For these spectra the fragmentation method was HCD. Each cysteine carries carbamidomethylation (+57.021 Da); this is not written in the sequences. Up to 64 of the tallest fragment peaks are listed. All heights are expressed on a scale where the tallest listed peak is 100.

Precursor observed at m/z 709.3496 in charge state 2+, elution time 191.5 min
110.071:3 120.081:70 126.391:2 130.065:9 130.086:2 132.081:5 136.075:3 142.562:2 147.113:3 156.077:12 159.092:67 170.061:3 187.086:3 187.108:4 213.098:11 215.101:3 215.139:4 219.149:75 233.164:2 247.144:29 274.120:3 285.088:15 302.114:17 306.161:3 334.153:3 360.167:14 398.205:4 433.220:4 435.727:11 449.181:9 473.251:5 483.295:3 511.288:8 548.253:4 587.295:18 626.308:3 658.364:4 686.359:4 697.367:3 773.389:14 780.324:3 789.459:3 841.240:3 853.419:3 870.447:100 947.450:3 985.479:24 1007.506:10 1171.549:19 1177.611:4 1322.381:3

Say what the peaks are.
156.077: y1 +H, 213.098: y2 +G, 360.167: y3 +F, 473.251: y4 +L, 587.295: y5 +N, 686.359: y6 +V, 773.389: y7 +S, 870.447: y8 +P, 435.727: y8 2+, 985.479: y9 +D, 1171.549: y10 +W, 247.144: b2 +VF, 433.220: b3 +W, 548.253: b4 +D, 853.419: y8-NH3, 219.149: a2, 187.108: int SV, 274.120: int WD-CO, 302.114: int WD, 306.161: int FW-CO, 334.153: int FW, 398.205: int PSVN, 449.181: int FWD, 511.288: int PSVNL, 110.071: imm(H), 120.081: imm(F), 159.092: imm(W)

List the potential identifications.
* VFWDPSVNLFGH | 0.99

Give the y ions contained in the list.
y1, y2, y3, y4, y5, y6, y7, y8, y9 and y10.

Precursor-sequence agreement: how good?
Calculated m/z 709.3486 implies an error of +1.4 ppm.

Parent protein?
Lysine-specific histone demethylase 1A (KDM1A, O60341), residues 669 to 680.